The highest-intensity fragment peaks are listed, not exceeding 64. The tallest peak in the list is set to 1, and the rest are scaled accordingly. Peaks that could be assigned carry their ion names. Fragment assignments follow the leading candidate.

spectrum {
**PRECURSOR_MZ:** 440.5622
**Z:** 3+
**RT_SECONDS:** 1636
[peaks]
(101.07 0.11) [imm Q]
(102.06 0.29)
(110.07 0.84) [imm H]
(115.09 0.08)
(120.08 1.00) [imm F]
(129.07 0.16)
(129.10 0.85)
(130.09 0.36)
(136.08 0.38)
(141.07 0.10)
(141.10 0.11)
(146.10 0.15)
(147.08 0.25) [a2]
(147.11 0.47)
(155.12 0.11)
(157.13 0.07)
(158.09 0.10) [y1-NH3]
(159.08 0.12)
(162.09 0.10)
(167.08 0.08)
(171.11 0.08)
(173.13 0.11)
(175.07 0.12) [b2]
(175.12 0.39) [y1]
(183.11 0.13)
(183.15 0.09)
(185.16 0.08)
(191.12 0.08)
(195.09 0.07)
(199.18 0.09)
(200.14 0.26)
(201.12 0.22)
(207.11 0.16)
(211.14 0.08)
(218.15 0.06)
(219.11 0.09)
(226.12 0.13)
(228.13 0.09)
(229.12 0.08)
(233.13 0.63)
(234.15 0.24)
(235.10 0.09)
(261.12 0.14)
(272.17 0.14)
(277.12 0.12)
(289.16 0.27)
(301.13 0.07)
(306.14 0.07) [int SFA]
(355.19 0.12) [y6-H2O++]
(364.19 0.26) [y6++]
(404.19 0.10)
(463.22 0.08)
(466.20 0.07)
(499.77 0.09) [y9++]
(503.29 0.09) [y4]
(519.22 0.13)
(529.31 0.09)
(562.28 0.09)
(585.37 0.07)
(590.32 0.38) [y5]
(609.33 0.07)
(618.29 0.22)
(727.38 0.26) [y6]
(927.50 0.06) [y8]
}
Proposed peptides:
1. SSFASLHSLQSR [0.99]
Molecular formula: C56H90N18O19 | Mass error: +1.4 ppm | Share of listed intensity explained: 34% | Organism: Saccharomyces cerevisiae | Neutral mass: 1318.665 Da

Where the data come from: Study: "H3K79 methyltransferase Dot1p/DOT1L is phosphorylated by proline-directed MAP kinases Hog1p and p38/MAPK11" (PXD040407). Sampled organism(s): Saccharomyces cerevisiae. Sample details: material: purified Dot1p protein (gel band). Proteins were proteolysed with trypsin. Spectrometer: Q Exactive HF.